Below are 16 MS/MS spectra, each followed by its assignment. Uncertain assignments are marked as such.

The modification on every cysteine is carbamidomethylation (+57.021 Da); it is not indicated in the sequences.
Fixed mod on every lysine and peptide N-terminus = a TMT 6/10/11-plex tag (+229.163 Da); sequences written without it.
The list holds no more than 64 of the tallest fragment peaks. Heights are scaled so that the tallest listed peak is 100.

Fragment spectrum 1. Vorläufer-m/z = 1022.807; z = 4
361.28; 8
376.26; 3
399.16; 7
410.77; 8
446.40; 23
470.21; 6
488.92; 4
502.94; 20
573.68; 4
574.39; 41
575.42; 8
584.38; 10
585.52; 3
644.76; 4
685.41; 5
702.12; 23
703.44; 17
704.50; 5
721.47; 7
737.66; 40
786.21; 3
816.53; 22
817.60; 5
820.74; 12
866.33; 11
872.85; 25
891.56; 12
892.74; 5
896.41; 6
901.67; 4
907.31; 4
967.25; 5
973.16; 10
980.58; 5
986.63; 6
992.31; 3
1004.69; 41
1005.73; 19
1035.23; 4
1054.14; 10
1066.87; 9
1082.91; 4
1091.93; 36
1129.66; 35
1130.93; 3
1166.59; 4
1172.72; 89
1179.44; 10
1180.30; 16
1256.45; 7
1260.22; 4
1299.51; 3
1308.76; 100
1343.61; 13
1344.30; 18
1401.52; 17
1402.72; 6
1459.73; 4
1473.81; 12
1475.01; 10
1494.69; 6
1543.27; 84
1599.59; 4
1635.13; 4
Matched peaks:
- 376.26: y1
- 574.39: y3
- 703.44: y4
- 816.53: y5
- 1172.72: y9
- 980.58: y14^2
- 1179.44: y17^2
- 1343.61: y20^2
- 1401.52: y21^2
- 1543.27: y23^2
- 1599.59: y24^2
- 1066.87: y24^3
- 1635.13: y25^2
- 584.38: b3
- 721.47: b4
- 361.28: b4^2
- 410.77: b5^2
- 891.56: b6
- 446.40: b6^2
- 1004.69: b7
- 502.94: b7^2
- 702.12: b10^2
- 1473.81: b11
- 737.66: b11^2
- 786.21: b12^2
- 866.33: b13^2
- 1129.66: b17^2
- 973.16: b21^3
- 1054.14: b24^3
- 1091.93: b25^3
- 685.41: y4-H2O
- 872.85: y12^2 or y19^3
- 575.42: y3+i
- 585.52: b3+i
- 817.60: y5+i
- 892.74: b6+i
- 1005.73: b7+i
Likeliest peptide: IIQHVALPWDAPCPWDESKTLGEGILEPTK (0.99)
From protein: Bifunctional purine biosynthetic protein ADE5,7 (ADE57, P07244) | Protein positions: 648-677

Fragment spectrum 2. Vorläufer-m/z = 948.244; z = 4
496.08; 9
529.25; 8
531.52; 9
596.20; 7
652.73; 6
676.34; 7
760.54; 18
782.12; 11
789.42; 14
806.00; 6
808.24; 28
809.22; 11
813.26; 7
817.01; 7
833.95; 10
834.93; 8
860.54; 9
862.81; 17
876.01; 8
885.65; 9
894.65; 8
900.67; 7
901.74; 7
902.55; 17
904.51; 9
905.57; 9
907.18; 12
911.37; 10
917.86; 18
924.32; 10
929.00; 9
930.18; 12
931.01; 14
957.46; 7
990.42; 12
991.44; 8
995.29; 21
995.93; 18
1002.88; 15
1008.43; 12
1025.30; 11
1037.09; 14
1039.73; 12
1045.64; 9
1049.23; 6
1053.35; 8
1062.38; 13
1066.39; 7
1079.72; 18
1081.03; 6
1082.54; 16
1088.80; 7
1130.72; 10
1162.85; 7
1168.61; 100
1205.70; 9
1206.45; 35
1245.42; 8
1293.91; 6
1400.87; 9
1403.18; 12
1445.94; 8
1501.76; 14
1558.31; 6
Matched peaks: none made
Likeliest peptide: no peptide assigned

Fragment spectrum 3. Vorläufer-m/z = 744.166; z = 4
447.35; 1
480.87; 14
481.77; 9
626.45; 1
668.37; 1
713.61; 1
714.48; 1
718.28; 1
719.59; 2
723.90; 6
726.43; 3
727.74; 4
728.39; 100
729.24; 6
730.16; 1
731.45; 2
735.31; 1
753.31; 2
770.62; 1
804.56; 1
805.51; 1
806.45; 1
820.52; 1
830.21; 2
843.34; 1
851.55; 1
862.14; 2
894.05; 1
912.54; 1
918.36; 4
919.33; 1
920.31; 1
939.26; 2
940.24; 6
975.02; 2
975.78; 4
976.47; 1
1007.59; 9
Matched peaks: none made
Likeliest peptide: unassigned

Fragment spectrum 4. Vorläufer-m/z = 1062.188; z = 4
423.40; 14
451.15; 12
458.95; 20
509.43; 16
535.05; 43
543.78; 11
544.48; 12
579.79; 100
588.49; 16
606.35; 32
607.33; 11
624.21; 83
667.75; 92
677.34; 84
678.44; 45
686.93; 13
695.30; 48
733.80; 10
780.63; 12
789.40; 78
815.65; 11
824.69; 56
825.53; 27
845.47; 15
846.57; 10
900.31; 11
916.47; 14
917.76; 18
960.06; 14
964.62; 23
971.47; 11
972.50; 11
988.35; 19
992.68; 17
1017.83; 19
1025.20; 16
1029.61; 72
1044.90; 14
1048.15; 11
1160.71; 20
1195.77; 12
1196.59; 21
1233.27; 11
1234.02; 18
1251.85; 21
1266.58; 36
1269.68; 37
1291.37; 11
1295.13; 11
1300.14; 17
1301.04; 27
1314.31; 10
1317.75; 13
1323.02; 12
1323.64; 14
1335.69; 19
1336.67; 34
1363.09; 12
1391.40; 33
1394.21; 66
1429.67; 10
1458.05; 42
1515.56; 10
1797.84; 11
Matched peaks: none made
Likeliest peptide: no confident match

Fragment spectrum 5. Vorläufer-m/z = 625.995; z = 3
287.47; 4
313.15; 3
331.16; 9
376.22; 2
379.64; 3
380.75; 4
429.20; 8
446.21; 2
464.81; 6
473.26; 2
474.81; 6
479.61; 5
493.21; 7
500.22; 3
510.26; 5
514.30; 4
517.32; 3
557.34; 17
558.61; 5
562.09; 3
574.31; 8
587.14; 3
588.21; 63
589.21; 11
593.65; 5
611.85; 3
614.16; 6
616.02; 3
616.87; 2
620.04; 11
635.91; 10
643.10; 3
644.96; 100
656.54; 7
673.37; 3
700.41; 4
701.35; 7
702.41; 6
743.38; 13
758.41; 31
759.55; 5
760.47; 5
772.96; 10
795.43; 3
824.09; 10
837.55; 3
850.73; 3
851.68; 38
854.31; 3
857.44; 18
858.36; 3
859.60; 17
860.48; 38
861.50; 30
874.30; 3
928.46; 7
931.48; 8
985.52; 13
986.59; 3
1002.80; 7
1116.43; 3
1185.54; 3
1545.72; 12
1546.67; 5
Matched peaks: none made
Likeliest peptide: unknown

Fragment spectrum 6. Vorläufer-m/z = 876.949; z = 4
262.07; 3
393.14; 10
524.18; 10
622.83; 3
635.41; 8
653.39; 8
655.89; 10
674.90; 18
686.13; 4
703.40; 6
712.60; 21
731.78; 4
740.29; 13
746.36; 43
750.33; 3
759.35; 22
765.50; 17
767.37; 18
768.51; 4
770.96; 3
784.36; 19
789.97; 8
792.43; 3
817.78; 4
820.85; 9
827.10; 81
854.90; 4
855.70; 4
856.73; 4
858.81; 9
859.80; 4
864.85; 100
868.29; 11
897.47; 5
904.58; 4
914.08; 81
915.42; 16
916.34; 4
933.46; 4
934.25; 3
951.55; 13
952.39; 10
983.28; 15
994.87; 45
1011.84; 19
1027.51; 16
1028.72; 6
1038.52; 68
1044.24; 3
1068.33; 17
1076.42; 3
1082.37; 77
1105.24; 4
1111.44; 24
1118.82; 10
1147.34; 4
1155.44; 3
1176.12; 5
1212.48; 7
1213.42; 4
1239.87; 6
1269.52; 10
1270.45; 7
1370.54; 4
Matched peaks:
- 262.07: y2
- 393.14: y3
- 524.18: y4
- 653.39: y5
- 767.37: y6
- 1027.51: y8
- 1155.44: y9
- 1212.48: y10
- 1269.52: y11
- 1370.54: y12
- 686.13: y12^2
- 770.96: y14^2
- 933.46: b12^2
- 983.28: b13^2
- 655.89: b13^3
- 1011.84: b14^2
- 674.90: b14^3
- 1068.33: b15^2
- 712.60: b15^3
- 1118.82: b16^2
- 746.36: b16^3
- 1147.34: b17^2
- 765.50: b17^3
- 784.36: b18^3
- 1239.87: b19^2
- 827.10: b19^3
- 864.85: b20^3
- 951.55: b22^3
- 994.87: b23^3
- 1038.52: b24^3
- 1082.37: b25^3
- 750.33: y6-NH3
- 897.47: y7-NH3
- 768.51: y6+i
- 1213.42: y10+i
- 1270.45: y11+i
Likeliest peptide: KLRAEPDM(+15.99)DTSFVGLTGGQIFNEMMSR (0.99)
From protein: Acetolactate synthase catalytic subunit, mitochondrial (ILV2, P07342) | Protein positions: 78-104

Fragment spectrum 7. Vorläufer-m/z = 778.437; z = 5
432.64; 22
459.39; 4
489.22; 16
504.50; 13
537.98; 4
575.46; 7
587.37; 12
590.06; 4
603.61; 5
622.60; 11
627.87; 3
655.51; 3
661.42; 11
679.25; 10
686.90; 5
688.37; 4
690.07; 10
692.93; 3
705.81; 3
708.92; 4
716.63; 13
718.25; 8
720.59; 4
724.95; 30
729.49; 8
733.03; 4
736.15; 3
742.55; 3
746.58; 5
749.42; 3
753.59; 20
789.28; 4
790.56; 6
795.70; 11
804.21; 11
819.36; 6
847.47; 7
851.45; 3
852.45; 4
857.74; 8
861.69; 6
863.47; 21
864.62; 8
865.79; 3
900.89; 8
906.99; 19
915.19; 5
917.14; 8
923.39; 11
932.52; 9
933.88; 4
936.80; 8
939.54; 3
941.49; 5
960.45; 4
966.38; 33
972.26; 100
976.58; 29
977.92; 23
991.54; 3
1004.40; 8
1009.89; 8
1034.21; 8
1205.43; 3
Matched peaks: none made
Likeliest peptide: none found

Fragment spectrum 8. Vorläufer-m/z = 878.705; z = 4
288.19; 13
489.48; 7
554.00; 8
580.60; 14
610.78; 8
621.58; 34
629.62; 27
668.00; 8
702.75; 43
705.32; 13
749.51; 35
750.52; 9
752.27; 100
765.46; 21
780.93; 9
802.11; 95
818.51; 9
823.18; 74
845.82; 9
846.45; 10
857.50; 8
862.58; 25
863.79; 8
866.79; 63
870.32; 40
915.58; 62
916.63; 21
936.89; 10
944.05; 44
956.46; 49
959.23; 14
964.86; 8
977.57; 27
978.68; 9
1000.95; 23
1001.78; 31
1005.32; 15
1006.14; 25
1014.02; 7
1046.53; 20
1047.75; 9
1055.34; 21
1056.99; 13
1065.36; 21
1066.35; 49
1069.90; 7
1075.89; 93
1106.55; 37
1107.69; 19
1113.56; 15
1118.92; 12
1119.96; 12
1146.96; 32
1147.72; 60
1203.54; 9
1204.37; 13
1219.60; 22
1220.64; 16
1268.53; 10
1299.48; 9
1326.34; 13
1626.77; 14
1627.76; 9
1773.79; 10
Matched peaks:
- 288.19: y2
- 705.32: y6
- 818.51: y7
- 915.58: y8
- 1046.53: y9
- 702.75: y10^2
- 752.27: y11^2
- 870.32: y13^2
- 580.60: y13^3
- 629.62: y14^3
- 1000.95: y15^2
- 668.00: y15^3
- 1146.96: y17^2
- 765.46: y17^3
- 1203.54: y18^2
- 1268.53: y19^2
- 845.82: y19^3
- 964.86: y22^3
- 621.58: b3
- 749.51: b4
- 862.58: b5
- 977.57: b6
- 1106.55: b7
- 554.00: b7^2
- 1219.60: b8
- 1626.77: b11
- 1773.79: b12
- 1055.34: b15^2
- 823.18: b16^3
- 1299.48: b17^2
- 866.79: b17^3
- 936.89: b19^3
- 1075.89: b23^3
- 1113.56: b24^3
- 750.52: b4+i
- 916.63: y8+i
- 978.68: b6+i
- 1107.69: b7+i
- 1220.64: b8+i
- 1627.76: b11+i
Likeliest peptide: YLDQIDELYEDFHVVKMPLCAGEIR (0.99)
From protein: ATPase GET3 (GET3, Q12154) | Protein positions: 298-322

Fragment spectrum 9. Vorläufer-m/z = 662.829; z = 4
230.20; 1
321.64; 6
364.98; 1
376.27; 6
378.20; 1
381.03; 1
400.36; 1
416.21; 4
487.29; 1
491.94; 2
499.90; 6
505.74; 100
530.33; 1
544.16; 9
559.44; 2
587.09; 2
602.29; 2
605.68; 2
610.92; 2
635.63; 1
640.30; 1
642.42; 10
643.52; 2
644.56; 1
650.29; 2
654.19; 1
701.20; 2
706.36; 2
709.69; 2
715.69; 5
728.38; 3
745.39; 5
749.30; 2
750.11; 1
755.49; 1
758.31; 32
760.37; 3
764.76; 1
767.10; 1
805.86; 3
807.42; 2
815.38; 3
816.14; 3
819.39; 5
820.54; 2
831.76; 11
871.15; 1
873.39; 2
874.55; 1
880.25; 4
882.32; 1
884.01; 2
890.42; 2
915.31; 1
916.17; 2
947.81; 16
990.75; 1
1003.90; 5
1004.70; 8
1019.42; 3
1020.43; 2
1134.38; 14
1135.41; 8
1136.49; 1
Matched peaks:
- 376.27: y1
- 642.42: y3
- 321.64: y3^2
- 505.74: y11^3
- 815.38: y12^2
- 544.16: y12^3
- 416.21: b2
- 602.29: b3
- 819.39: b5
- 890.42: b6
- 1019.42: b7
- 1134.38: b8
- 947.81: b15^2
- 1003.90: b16^2
- 758.31: y11^2 or b18^3
- 643.52: y3+i
- 820.54: b5+i
- 1020.43: b7+i
- 1135.41: b8+i
Likeliest peptide: ADWGCAEDPSGRYAQIHEK (0.99)
From protein: Asparagine synthetase [glutamine-hydrolyzing] 1 (ASN1, P49089) | Protein positions: 551-569

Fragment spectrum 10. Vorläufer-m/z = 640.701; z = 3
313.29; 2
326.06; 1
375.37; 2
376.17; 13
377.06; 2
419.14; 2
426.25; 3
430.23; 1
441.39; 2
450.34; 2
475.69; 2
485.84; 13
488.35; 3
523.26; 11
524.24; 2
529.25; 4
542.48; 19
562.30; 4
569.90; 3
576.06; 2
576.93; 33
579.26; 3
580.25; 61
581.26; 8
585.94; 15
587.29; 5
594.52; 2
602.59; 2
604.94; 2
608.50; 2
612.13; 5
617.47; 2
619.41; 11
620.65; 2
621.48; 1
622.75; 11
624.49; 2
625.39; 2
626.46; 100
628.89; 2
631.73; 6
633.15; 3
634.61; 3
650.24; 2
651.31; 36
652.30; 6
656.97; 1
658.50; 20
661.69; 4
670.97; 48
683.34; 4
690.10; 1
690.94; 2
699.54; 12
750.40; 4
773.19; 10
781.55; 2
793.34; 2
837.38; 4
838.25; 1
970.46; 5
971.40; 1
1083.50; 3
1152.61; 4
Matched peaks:
- 376.17: y1
- 523.26: y2
- 580.25: y3
- 651.31: y4
- 750.40: y5
- 837.38: y6
- 475.69: y7^2
- 631.73: y11^2
- 529.25: b3
- 658.50: b4
- 970.46: b8
- 485.84: b8^2
- 1083.50: b9
- 542.48: b9^2
- 585.94: b10^2
- 670.97: b12^2
- 699.54: b13^2
- 773.19: b14^2
- 562.30: y3-H2O
- 622.75: y11-H2O^2
- 793.34: y14-H2O^2
- 1152.61: b10-H2O
- 576.93: b10-H2O^2
- 626.46: b11-H2O^2
- 377.06: y1+i
- 524.24: y2+i
- 581.26: y3+i
- 652.30: y4+i
- 838.25: y6+i
- 971.40: b8+i
Likeliest peptide: SIVEPSGALSVAGM(+15.99)K (0.99)
From protein: Threonine dehydratase, mitochondrial (ILV1, P00927) | Protein positions: 333-347

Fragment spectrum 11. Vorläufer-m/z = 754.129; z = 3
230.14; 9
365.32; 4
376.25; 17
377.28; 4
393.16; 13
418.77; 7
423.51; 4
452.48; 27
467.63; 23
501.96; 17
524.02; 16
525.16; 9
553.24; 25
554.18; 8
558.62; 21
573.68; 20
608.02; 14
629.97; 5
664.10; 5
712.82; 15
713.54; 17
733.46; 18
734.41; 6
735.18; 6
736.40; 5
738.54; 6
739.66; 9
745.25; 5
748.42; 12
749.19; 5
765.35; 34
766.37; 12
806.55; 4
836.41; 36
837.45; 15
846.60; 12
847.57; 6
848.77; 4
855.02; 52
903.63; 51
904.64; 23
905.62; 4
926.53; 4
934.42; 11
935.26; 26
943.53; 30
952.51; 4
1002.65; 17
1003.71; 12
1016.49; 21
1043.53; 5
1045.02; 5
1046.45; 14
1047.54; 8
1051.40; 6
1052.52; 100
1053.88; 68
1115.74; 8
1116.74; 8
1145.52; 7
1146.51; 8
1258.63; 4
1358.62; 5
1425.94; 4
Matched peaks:
- 376.25: y1
- 733.46: y2
- 846.60: y3
- 903.63: y4
- 452.48: y4^2
- 1002.65: y5
- 501.96: y5^2
- 1115.74: y6
- 558.62: y6^2
- 608.02: y7^2
- 712.82: y9^2
- 855.02: y12^2
- 393.16: b1
- 553.24: b2
- 765.35: b4
- 836.41: b5
- 1046.45: b7
- 524.02: b7^2
- 1145.52: b8
- 573.68: b8^2
- 1258.63: b9
- 629.97: b9^2
- 943.53: b13^2
- 365.32: a1
- 377.28: y1+i
- 554.18: b2+i
- 734.41: y2+i
- 766.37: b4+i
- 837.45: b5+i
- 847.57: y3+i
- 904.64: y4+i
- 1003.71: y5+i
- 1047.54: b7+i
Likeliest peptide: YCPDAPIVLVGLKK (0.99)
From protein: GTP-binding protein RHO2 (RHO2, P06781) | Protein positions: 108-121

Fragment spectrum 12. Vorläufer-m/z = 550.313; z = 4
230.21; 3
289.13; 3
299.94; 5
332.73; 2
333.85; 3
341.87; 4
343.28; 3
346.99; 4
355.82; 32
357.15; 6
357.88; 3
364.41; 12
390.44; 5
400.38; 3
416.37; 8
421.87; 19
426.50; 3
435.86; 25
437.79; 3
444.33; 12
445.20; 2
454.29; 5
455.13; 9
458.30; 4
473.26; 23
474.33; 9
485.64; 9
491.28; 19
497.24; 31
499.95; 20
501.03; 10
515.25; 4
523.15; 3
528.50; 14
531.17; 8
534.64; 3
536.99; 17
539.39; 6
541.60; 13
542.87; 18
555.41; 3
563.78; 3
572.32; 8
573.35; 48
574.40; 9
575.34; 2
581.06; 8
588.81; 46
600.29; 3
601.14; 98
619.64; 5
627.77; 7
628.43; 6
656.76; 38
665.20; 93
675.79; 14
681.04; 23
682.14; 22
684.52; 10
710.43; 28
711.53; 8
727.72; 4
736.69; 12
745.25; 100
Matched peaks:
- 601.14: y8^2
- 665.20: y9^2
- 745.25: y10^2
- 497.24: y10^3
- 542.87: y11^3
- 343.28: b1
- 444.33: b2
- 573.35: b3
- 710.43: b4
- 355.82: b4^2
- 435.86: b5^2
- 499.95: b6^2
- 528.50: b7^2
- 684.52: b10^2
- 445.20: b2+i
- 574.40: b3+i
- 711.53: b4+i
Likeliest peptide: LTEHCQGAQIWLKR (0.99)
From protein: Tryptophan synthase (TRP5, P00931) | Protein positions: 361-374

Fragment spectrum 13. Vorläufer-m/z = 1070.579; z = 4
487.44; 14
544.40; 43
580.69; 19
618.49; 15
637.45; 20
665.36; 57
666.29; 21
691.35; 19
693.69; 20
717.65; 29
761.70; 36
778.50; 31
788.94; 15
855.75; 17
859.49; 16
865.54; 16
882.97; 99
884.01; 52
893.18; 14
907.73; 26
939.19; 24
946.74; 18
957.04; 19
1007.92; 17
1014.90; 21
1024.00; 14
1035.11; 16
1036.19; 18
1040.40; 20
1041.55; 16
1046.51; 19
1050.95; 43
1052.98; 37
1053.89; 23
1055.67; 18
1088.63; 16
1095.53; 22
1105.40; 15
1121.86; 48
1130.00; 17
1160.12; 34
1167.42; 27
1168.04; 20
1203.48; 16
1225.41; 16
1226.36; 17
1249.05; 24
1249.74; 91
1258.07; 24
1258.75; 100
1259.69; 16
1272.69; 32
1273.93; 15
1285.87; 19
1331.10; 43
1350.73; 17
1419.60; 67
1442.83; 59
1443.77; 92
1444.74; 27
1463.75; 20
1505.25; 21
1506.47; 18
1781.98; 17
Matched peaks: none made
Likeliest peptide: no peptide assigned

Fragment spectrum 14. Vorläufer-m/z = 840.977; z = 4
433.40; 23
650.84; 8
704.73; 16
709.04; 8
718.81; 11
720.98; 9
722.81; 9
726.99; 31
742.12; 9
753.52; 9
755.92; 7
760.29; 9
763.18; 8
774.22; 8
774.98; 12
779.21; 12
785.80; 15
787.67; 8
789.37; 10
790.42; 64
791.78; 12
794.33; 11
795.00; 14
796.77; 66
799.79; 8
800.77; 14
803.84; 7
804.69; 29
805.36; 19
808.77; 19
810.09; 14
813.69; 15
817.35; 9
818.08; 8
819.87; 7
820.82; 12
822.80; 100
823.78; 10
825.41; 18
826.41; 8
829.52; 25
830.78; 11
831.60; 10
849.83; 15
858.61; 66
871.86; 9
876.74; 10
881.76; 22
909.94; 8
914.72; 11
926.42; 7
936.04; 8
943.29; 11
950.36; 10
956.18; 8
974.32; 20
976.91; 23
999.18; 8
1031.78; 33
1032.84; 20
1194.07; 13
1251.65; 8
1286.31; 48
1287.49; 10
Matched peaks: none made
Likeliest peptide: no reliable match

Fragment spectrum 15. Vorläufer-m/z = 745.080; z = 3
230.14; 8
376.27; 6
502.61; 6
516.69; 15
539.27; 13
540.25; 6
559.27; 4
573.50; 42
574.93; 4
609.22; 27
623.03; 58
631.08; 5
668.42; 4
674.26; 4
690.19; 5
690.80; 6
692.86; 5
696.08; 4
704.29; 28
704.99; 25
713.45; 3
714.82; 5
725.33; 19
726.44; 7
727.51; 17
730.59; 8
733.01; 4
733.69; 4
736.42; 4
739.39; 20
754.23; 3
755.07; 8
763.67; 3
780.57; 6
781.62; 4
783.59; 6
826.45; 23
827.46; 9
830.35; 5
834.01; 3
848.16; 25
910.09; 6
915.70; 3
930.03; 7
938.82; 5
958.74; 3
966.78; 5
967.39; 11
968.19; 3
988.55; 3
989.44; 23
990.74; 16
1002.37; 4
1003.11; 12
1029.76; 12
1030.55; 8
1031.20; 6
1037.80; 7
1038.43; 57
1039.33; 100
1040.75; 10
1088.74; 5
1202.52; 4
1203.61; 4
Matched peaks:
- 376.27: y1
- 539.27: y2
- 668.42: y3
- 725.33: y4
- 826.45: y5
- 989.44: y6
- 1202.52: y8
- 780.57: y9^2
- 910.09: y11^2
- 967.39: y12^2
- 674.26: b4
- 516.69: b5^2
- 573.50: b6^2
- 623.03: b7^2
- 704.29: b8^2
- 755.07: b9^2
- 783.59: b10^2
- 848.16: b11^2
- 739.39: prec-H2O^3
- 540.25: y2+i
- 726.44: y4+i
- 827.46: y5+i
- 1203.61: y8+i
Likeliest peptide: ANCVKNVYTGEYK (0.99)
From protein: Aconitate hydratase, mitochondrial (ACO1, P19414) | Protein positions: 626-638

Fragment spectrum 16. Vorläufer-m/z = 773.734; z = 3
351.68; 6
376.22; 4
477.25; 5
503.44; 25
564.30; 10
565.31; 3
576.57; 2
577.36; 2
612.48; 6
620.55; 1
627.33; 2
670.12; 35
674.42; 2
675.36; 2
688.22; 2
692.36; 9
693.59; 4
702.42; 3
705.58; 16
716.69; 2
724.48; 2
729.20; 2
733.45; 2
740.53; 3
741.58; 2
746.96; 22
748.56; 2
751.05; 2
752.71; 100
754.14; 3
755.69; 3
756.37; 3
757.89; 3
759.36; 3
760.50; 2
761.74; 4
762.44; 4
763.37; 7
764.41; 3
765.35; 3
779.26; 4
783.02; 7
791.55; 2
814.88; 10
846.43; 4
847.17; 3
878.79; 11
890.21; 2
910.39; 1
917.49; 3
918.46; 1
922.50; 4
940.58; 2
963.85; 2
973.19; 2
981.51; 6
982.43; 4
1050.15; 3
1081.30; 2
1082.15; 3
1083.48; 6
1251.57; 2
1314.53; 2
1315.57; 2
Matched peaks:
- 376.22: y1
- 477.25: y2
- 564.30: y3
- 692.36: y4
- 763.37: y5
- 981.51: y7
- 702.42: b2
- 351.68: b2^2
- 759.36: b3
- 503.44: b5^2
- 612.48: b7^2
- 670.12: b8^2
- 705.58: b9^2
- 814.88: b11^2
- 878.79: b12^2
- 565.31: y3+i
- 760.50: b3+i
- 764.41: y5+i
- 982.43: y7+i
Likeliest peptide: KDGMDFADAM(+15.99)AQSTK (0.99)
From protein: Adenylyl cyclase-associated protein (SRV2, P17555) | Protein positions: 244-258

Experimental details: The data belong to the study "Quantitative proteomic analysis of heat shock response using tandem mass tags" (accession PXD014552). Sample: Saccharomyces cerevisiae. Yeast proteome changes during the heat shock response were quantified with TMT 2-plex labelling to assess the precision of peptide-level quantitation using multinotch MS3. Each labelled mix combines two conditions, was fractionated by basic-pH reversed-phase chromatography, and was analysed as a series of fractions; three such experiments were run. Reduction (TCEP), alkylation (iodoacetamide), chloroform-methanol cleanup, trypsin digestion, Sep-Pak desalting, TMT 2-plex labelling, basic-pH C18 fractionation into super-fractions, nano-LC C18 on Orbitrap Fusion/Lumos with CID MS2 ion trap and SPS-HCD MS3 (multinotch). MS2 resolution: low (0.5 m/z tolerance).